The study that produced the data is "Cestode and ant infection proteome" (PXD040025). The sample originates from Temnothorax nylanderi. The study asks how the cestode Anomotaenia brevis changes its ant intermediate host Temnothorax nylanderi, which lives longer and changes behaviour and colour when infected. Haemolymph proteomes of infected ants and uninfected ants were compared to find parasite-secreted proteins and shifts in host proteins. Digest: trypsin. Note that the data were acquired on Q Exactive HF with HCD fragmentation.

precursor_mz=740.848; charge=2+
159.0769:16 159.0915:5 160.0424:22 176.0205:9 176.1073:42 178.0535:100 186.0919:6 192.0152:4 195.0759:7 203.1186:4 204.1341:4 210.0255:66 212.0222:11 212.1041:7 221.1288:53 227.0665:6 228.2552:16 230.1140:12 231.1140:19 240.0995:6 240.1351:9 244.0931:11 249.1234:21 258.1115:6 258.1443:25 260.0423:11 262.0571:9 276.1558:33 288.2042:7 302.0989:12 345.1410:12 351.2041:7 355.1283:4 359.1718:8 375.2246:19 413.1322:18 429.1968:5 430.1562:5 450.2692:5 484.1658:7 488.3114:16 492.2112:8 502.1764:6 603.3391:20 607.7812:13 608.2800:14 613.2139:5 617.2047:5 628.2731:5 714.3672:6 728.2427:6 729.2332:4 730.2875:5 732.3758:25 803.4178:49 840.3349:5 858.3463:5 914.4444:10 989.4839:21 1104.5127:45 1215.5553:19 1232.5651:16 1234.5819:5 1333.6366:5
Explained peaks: 276.1558 (y2+ +EK) | 375.2246 (y3+ +V) | 488.3114 (y4+ +L) | 603.3391 (y5+ +D) | 732.3758 (y6+ +E) | 803.4178 (y7+ +A) | 989.4839 (y8+ +E[Carbamidomethyl]) | 1104.5127 (y9+ +D) | 1232.5651 (y10+ +Q) | 1333.6366 (y11+ +T) | 249.1234 (b2+ +FT) | 492.2112 (b4+ +QD) | 258.1443 (y2-H2O+) | 714.3672 (y6-H2O+) | 1215.5553 (y10-NH3+) | 607.7812 (y10-H2O++) | 608.2800 (y10-NH3++) | 231.1140 (b2-H2O+) | 359.1718 (b3-H2O+) | 221.1288 (a2+) | 212.1041 (internal TQ-H2O) | 230.1140 (internal TQ) | 240.0995 (internal E[Carbamidomethyl]A-H2O) | 244.0931 (internal QD) | 258.1115 (internal E[Carbamidomethyl]A) | 302.0989 (internal DE[Carbamidomethyl]) | 345.1410 (internal TQD) | 429.1968 (internal AEDL) | 430.1562 (internal QDE[Carbamidomethyl]) | 502.1764 (internal DE[Carbamidomethyl]AE)
Possible peptides:
  FTQDE[Carbamidomethyl]AEDLVEK [0.90]
Molecular formula: C63H97N15O26
Calculated monoisotopic mass: 1479.6729 Da
Matched intensity: 53%
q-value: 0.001